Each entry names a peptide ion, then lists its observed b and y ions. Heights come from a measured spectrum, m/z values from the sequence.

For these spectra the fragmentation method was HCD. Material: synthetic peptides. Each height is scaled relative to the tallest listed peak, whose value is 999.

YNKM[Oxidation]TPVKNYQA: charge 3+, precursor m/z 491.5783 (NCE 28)
<pre>
136.074/999 <immonium Y>,
218.114/60 <y2>,
278.114/110 <b2>,
327.649/140 <b5^2+>,
376.176/30 <b6^2+>,
406.208/100 <b3>,
489.758/100 <b8^2+>,
546.779/340 <b9^2+>,
623.315/50 <y5>,
628.311/649 <b10^2+>,
654.292/170 <b5>,
692.340/170 <b11^2+>,
819.436/50 <y7>,
978.508/60 <b8>
</pre>

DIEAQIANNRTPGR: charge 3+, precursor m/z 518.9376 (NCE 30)
<pre>
175.119/50 <y1>,
229.118/110 <b2>,
329.193/20 <y3>,
358.161/40 <b3>,
407.718/20 <y7^2+>,
443.236/150 <y8^2+>,
499.778/140 <y9^2+>,
563.807/210 <y10^2+>,
599.326/480 <y11^2+>,
663.847/999 <y12^2+>
</pre>

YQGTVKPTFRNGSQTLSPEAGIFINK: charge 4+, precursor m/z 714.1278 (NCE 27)
<pre>
147.113/60 <y1>,
261.156/180 <y2>,
292.129/220 <b2>,
349.151/30 <b3>,
374.240/70 <y3>,
450.198/40 <b4>,
494.777/999 <y9^2+>,
521.308/220 <y4>,
522.267/40 <b14^3+>,
538.293/180 <y10^2+>,
549.267/50 <b5>,
555.950/110 <b15^3+>,
622.655/170 <b17^3+>,
634.392/60 <y5>,
691.414/290 <y6>,
694.032/20 <y19^3+>,
698.020/20 <b19^3+>,
718.868/20 <b13^2+>,
721.699/10 <b20^3+>,
762.451/330 <y7>,
782.897/210 <b14^2+>,
833.421/589 <b15^2+>,
854.794/20 <y24^3+>,
889.963/300 <b16^2+>,
891.493/140 <y8>,
933.479/599 <b17^2+>,
988.546/529 <y9>,
1046.526/50 <b19^2+>,
1075.578/190 <y10>,
1082.045/10 <b20^2+>,
1110.556/40 <b21^2+>
</pre>

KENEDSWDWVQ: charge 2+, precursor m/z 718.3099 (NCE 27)
<pre>
147.076/999 <y1>,
246.145/120 <y2>,
372.188/20 <b3>,
501.230/20 <b4>,
502.701/30 <b8^2+>,
595.741/130 <b9^2+>,
616.257/50 <b5>,
645.275/30 <b10^2+>,
703.289/20 <b6>,
889.369/60 <b7>,
1004.396/240 <b8>,
1190.475/210 <b9>,
1289.543/190 <b10>
</pre>